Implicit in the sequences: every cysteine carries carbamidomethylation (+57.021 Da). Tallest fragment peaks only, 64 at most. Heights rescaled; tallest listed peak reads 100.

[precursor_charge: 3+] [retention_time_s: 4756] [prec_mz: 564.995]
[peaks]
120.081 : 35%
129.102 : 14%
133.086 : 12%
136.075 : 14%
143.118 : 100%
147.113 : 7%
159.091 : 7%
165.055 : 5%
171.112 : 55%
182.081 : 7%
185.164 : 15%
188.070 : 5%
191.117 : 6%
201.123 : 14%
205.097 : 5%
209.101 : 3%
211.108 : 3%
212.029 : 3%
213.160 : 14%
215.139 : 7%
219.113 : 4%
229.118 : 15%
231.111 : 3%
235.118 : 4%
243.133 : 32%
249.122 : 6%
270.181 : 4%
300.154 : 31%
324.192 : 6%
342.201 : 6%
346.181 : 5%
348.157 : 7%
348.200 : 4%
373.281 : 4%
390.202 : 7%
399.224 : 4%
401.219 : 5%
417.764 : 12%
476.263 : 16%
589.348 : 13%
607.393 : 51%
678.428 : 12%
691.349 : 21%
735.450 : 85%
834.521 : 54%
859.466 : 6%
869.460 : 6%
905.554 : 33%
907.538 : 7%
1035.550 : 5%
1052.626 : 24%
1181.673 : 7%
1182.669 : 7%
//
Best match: GLEVIEFAVGAPHLLK
Probability: 99%
PTMs: none; Chemical formula: C80H129N19O21; Monoisotopic mass: 1691.9610 Da; Bonds covered: 12 of 15; Neutral mass: 1691.963 Da; Residues the ladder does not order: G1-L2, P12-H13
Fragment annotation: 143.118 is a2, 735.450 is y7, 171.112 is b2, 834.521 is y8, 607.393 is y5, 120.081 is imm(F), 905.554 is y9, 243.133 is LE internal, 300.154 is b3, 1052.626 is y10, 229.118 is EV internal, 185.164 is VI-CO internal, 201.123 is EV-CO internal, 129.102 is y1-H2O, 213.160 is VI internal, 678.428 is y6, 417.764 is y8++, 215.139 is LE-CO internal, 1182.669 is y11 iso1, 348.157 is EFA internal, 1181.673 is y11, 390.202 is IEF internal, 147.113 is y1, 859.466 is b8, 324.192 is LEV-H2O internal, 191.117 is FA-CO internal, 342.201 is LEV internal, 399.224 is b4, 373.281 is y3, 235.118 is PH internal, 219.113 is FA internal, 211.108 is EV-H2O internal

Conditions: The proteins were cleaved with trypsin. The instrument in this experiment was Q Exactive; ions were fragmented by HCD.